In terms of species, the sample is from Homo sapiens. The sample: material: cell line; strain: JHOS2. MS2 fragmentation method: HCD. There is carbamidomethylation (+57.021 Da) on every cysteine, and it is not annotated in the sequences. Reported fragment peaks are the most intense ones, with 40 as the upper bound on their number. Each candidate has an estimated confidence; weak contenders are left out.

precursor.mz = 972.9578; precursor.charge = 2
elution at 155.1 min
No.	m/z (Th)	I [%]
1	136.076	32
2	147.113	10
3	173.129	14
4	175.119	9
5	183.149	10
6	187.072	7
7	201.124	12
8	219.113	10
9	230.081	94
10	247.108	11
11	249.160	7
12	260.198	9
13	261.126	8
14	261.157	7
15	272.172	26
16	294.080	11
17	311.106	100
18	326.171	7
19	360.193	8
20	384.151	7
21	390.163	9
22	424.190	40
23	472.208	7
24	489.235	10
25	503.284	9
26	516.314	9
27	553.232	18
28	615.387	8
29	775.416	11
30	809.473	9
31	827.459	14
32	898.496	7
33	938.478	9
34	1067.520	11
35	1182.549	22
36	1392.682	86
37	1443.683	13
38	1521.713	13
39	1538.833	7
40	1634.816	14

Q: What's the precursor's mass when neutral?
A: Neutral mass = 2 × (m/z − 1.00728) = 1943.901 Da.

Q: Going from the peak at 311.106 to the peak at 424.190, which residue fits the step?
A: Measured gap 113.084 versus residue mass 113.084: a match to leucine or isoleucine (L/I).

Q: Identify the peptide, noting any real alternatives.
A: YM[+15.9949]IEPIDEYCVQQLK
Certainty: 0.99
Also possible: -

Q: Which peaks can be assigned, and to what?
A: 136.076 = imm. Y | 147.113 = y1 | 247.108 = b2-CH4SO | 260.198 = y2 | 261.126 = internal M[+15.9949]I | 311.106 = b2 | 326.171 = internal PID | 360.193 = b3-CH4SO | 424.190 = b3 | 489.235 = b4-CH4SO | 516.314 = y4 | 553.232 = b4 | 615.387 = y5 | 775.416 = y6 | 938.478 = y7 | 1067.520 = y8 | 1182.549 = y9 | 1392.682 = y11 | 1521.713 = y12 | 1634.816 = y13

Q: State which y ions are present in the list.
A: y1, y2, y4, y5, y6, y7, y8, y9, y11, y12 and y13.

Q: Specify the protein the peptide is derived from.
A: Heat shock protein HSP 90-alpha (HSP90AA1, P07900), residues 520 to 534.

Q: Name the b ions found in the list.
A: b2, b3 and b4.